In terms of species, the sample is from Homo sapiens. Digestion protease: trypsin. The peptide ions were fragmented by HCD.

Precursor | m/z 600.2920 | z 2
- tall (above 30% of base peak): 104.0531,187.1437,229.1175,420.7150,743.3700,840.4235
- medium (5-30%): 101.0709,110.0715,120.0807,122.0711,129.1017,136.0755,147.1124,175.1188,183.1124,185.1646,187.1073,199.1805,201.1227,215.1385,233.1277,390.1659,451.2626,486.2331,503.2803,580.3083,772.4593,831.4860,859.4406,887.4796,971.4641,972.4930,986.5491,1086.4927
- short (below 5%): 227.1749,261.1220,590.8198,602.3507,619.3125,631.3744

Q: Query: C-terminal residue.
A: It is arginine (R).

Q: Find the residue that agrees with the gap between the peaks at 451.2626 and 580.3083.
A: The difference is 129.0457, which corresponds to glutamate (E), residue mass 129.0426.

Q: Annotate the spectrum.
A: 104.0531 M immonium; 136.0755 Y immonium; 175.1188 y1; 201.1227 a2; 229.1175 b2; 233.1277 internal PY-CO; 261.1220 internal PY; 390.1659 internal PYE; 420.7150 y6^2+; 451.2626 y3; 486.2331 y7^2+; 580.3083 y4; 743.3700 y5; 840.4235 y6; 971.4641 y7; 1086.4927 y8

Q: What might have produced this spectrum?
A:
  LDMPYEYLR (confidence 99%)
Looks chimeric with: TLVDGLVNIEK/2 at m/z 600.85, with 147.1124 y1; 215.1385 b2; 503.2803 y4; 602.3507 y5; 772.4593 y7; 887.4796 y8; 986.5491 y9